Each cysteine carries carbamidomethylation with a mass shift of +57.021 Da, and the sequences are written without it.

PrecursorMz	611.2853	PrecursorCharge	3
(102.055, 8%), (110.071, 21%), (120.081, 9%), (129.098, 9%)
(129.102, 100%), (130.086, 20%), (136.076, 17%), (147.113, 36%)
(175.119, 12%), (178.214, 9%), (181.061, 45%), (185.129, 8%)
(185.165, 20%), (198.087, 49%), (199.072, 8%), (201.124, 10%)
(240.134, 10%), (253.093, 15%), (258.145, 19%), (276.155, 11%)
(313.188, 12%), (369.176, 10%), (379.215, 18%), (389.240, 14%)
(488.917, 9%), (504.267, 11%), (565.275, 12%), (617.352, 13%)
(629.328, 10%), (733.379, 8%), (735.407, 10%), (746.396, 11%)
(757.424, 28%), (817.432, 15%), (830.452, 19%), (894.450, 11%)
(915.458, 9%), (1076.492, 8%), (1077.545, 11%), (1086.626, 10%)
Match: [+42.0106]-NM[+15.9949]HDLAQM[+15.9949]AEIDLEK
Reliability: 0.90
Could also be: none found
Molecular formula: C75H122N20O29S2 | Precursor error: +11.6 ppm | Bonds covered: 7 of 14 | Neutral mass: 1830.834 Da | Residues whose order the peaks leave open: N1-M8
Interpreted peaks: 102.055 imm E | 110.071 imm H | 129.102 y1-H2O | 130.086 y1-NH3 | 147.113 y1 | 258.145 y2-H2O | 276.155 y2 | 313.188 internal LAQ | 389.240 y3 | 504.267 y4 | 617.352 y5 | 746.396 y6 | 817.432 y7

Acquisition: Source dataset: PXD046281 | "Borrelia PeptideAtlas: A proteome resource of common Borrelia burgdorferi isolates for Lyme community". The sample derives from Borreliella burgdorferi. Experimental condition: run type: fraction series; strain: B31-5A4; extract: total proteome, high pH reversed-phase fractionation; fraction: fraction 11.